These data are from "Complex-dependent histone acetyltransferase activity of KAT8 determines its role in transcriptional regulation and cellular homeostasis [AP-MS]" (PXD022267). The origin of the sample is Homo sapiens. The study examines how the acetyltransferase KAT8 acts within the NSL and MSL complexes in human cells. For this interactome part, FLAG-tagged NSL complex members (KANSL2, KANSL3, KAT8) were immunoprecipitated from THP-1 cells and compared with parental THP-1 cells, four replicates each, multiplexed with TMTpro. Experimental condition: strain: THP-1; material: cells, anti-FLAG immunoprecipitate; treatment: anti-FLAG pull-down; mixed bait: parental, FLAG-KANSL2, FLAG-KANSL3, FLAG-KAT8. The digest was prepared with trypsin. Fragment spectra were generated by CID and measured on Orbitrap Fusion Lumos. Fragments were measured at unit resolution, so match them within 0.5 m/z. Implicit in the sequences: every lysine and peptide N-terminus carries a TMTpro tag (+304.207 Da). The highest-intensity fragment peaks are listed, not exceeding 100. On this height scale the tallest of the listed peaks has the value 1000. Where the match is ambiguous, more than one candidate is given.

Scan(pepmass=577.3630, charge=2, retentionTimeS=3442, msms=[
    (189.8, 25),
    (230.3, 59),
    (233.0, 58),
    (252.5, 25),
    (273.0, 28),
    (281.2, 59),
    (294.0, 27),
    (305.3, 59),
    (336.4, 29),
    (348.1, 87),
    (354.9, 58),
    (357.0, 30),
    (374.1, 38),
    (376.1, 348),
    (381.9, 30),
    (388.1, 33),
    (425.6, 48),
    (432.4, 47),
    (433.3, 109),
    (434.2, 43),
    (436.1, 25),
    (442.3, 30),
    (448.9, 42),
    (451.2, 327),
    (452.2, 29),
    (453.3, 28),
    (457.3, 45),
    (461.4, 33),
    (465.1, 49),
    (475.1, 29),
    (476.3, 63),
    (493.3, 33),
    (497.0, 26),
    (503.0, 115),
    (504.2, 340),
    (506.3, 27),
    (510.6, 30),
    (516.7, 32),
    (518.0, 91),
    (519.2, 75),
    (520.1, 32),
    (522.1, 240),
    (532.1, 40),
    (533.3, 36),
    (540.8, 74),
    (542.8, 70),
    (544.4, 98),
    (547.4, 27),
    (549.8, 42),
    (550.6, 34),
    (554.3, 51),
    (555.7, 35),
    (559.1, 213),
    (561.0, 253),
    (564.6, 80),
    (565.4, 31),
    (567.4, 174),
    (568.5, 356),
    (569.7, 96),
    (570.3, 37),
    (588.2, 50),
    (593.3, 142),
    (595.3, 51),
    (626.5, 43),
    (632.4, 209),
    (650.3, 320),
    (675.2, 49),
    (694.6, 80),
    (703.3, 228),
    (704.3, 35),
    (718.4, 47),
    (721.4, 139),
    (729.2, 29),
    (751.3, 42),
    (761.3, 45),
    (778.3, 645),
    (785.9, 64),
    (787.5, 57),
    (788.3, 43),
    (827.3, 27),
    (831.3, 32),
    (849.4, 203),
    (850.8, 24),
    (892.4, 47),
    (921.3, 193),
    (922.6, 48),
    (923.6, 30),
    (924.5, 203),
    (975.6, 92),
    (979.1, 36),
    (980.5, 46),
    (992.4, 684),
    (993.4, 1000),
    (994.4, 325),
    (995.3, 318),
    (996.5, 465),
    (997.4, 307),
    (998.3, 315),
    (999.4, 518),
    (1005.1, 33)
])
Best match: AGAGAAK
Reliability: confident, 99%
Modifications: only the fixed ones; Formula: C38[13C]14H90N10[15N]4O14; Explained intensity: 30%; Bond coverage: 6 of 6; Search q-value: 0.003; Source protein: Histone H1.5 (H1-5, P16401); Protein's organism: Homo sapiens; Termini: one end was not made by the enzyme
Peak assignments: {"a1": 348.1, "b1": 376.1, "b2": 433.3, "y1": 451.2, "y1+i": 452.2, "b3": 504.2, "y2": 522.1, "p-H2O²⁺": 568.5, "y3": 593.3, "b5": 632.4, "y4": 650.3, "b6": 703.3, "y5": 721.4, "y6-NH3": 761.3, "y6": 778.3}